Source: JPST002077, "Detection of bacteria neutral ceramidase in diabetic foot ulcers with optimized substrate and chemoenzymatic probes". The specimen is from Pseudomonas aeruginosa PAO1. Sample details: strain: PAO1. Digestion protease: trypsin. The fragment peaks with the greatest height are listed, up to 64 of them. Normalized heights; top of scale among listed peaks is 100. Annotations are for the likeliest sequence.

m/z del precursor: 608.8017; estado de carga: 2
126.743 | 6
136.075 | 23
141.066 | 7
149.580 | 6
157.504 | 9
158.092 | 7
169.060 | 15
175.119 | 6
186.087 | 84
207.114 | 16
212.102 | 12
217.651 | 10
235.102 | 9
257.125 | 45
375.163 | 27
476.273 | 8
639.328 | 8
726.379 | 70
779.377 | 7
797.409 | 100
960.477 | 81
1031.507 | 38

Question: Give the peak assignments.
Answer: imm. Y = 136.075; a2 = 158.092; b2-NH3 = 169.060; y1 = 175.119; b2 = 186.087; b3 = 257.125; y6 = 726.379; y7 = 797.409; y8 = 960.477; y9 = 1031.507

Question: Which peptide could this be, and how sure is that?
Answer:
1. ANAYASYVTTR, very high, 99%